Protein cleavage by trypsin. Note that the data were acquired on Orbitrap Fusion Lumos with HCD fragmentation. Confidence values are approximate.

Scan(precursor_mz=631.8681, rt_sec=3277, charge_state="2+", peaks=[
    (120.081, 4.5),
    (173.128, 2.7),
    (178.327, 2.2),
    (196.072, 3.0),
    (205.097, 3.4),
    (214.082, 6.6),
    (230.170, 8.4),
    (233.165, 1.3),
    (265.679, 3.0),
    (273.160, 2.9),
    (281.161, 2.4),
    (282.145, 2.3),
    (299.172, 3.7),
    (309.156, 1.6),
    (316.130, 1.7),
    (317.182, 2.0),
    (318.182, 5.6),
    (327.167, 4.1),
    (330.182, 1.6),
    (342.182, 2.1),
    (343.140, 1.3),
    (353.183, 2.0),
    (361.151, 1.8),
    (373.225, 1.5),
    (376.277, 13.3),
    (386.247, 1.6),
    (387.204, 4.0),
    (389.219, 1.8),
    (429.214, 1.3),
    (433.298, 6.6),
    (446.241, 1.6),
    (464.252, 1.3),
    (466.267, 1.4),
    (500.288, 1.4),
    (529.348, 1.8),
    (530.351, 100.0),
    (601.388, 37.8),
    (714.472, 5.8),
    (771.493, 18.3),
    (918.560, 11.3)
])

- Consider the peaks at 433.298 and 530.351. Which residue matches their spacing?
  Taking the difference yields 97.053, in agreement with proline (P), residue mass 97.053.

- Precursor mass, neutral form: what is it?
  1261.722 Da, from (m/z − 1.00728) × 2.

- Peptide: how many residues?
  Residue count: 11.

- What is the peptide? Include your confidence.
  GSSIFGLAPGK[+229.1629]
Confidence: 0.99

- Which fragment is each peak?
  immonium F 120.081
internal FG 205.097
b3-H2O 214.082
tag ion 230.170
internal IFG 318.182
b4-H2O 327.167
y1 376.277
y6++ 386.247
internal FGLA 389.219
y2 433.298
y3 530.351
y4 601.388
y5 714.472
y6 771.493
y7 918.560

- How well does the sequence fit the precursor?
  The deviation from the calculated m/z of 631.8689 is -1.3 ppm.

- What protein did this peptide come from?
  Alkaline phosphatase, placental type (ALPP, P05187), residues 393 to 403; number of other genes with the same peptide: 1.

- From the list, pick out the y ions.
  y1, y2, y3, y4, y5, y6 and y7.

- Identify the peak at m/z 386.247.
  For m/z 386.247, the assignment is y6++: the last 6 residues (GLAPGK), charge 2+.